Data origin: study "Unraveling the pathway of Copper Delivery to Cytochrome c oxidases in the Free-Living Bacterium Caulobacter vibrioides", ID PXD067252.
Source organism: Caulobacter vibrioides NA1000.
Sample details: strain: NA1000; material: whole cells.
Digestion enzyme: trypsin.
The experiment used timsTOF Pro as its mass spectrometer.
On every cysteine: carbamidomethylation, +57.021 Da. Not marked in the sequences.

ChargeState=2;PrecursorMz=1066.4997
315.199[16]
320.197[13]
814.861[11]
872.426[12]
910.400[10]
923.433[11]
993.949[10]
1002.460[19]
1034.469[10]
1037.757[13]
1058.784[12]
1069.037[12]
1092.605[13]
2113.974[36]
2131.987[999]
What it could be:
1. YLDLYEEDGREEPAHPAK, 60%
Observed mass: 2130.985 Da
Interpreted peaks: {"y3": 315.199, "precursor": 2131.987}